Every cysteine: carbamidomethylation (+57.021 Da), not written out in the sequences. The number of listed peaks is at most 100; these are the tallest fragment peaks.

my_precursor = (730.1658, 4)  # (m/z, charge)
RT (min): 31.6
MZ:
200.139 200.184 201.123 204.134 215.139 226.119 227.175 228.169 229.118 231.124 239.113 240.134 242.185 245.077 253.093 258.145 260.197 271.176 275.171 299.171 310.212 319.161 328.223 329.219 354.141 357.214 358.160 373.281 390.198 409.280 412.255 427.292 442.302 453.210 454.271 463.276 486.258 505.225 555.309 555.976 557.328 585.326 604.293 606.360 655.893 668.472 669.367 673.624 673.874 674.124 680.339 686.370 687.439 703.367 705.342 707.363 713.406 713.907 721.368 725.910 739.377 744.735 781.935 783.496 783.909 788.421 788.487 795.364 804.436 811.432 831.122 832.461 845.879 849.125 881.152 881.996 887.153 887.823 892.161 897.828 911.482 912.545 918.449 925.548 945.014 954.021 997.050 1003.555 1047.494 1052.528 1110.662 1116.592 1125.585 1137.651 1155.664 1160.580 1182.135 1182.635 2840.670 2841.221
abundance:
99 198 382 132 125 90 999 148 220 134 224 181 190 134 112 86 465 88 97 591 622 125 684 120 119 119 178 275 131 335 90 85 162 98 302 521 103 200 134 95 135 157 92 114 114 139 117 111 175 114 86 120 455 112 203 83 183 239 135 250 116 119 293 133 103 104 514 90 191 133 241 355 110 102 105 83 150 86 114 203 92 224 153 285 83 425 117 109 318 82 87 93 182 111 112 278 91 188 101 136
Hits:
1) LITVKLDEVGSVTHDVTGKHTGASVLLK, near certain
Mods: none
Formula: C129H221N35O41
Backbone bonds with an ion: 20 of 27
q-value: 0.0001
Measured neutral mass: 2916.634 Da
Order not shown by the fragments: G10-S11, G18-K19, G22-V25, L27-K28
Interpreted peaks: 201.123 internal TV, 215.139 internal IT, 227.175 b2, 228.169 internal VK, 229.118 internal LD, 239.113 internal TH, 240.134 internal VTG-H2O, 242.185 y2-H2O, 245.077 internal DE, 253.093 internal HD, 258.145 internal VTG, 260.197 y2, 310.212 b3-H2O, 328.223 b3, 329.219 internal TVK, 354.141 internal THD, 357.214 internal KLD, 358.160 internal LDE, 373.281 y3, 409.280 b4-H2O, 427.292 b4, 442.302 internal ITVK, 453.210 internal VTHD, 454.271 y9-H2O²⁺, 463.276 y9²⁺, 486.258 internal KLDE, 555.309 y16³⁺, 606.360 y12²⁺, 655.893 y13²⁺, 668.472 b6, 669.367 y20³⁺, 673.624 y26⁴⁺, 673.874 y26⁴⁺+i, 674.124 y26⁴⁺+2i, 687.439 y7, 713.406 y14²⁺, 713.907 y14²⁺+i, 725.910 parent-NH3⁴⁺, 781.935 y15²⁺, 783.496 b7, 788.421 y23³⁺, 788.487 y8, 804.436 b15²⁺, 831.122 y24³⁺, 832.461 y16²⁺, 849.125 b25³⁺, 881.996 y17²⁺, 897.828 y26³⁺, 912.545 b8, 925.548 y9, 945.014 y19-H2O²⁺, 954.021 y19²⁺, 997.050 b19²⁺, 1003.555 y20²⁺, 1110.662 y11, 1116.592 y22-H2O²⁺, 1125.585 y22²⁺, 1137.651 b11-H2O, 1155.664 b11, 1182.135 y23²⁺, 1182.635 y23²⁺+i

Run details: The sample was taken from Roseburia intestinalis L1-82. Sample details: strain: L1-82; genome: PRJNA30005; medium: YCFA with 0.5% glucose; time: mid-exponential phase. Digestion enzyme: trypsin. For these measurements the instrument was Q Exactive and fragmentation was done by HCD.